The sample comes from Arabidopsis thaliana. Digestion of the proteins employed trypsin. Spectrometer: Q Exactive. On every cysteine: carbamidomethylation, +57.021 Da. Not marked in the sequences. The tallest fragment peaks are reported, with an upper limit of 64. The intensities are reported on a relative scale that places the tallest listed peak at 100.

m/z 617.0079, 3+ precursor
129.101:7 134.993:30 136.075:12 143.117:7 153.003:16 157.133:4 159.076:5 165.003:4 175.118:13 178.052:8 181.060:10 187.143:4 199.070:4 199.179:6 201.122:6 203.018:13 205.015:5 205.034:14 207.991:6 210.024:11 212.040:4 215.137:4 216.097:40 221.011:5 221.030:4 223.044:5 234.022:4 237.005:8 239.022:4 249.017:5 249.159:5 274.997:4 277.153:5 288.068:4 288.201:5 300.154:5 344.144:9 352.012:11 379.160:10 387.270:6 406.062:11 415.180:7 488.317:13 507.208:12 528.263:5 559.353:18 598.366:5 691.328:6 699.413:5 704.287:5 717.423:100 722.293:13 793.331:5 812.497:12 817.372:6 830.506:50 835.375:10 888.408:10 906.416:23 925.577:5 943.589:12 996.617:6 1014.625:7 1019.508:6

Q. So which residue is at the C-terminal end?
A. Residue: arginine (R).

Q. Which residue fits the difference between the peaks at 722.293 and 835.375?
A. The interval measures 113.082 and matches leucine or isoleucine (L/I), residue mass 113.084.

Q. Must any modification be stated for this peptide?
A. No, nothing to report.

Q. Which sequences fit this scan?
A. SQYLDDIAILTGATVIR, probability 99%

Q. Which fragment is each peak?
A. 136.075 immonium Y | 159.076 internal TG | 175.118 y1 | 187.143 internal LT-28 | 199.070 b2-17 | 201.122 internal TV | 215.137 internal LT | 216.097 b2 | 249.159 internal YL-28 | 277.153 internal YL | 288.201 y2 | 300.154 internal DIA | 344.144 internal LDD | 379.160 b3 | 387.270 y3 | 415.180 internal DDIA | 488.317 y4 | 507.208 internal YLDD | 559.353 y5 | 598.366 y6-18 | 699.413 y7-18 | 704.287 b6-18 | 717.423 y7 | 722.293 b6 | 812.497 y8-18 | 817.372 b7-18 | 830.506 y8 | 835.375 b7 | 888.408 b8-18 | 906.416 b8 | 925.577 y9-18 | 943.589 y9 | 996.617 y10-18 | 1014.625 y10 | 1019.508 b9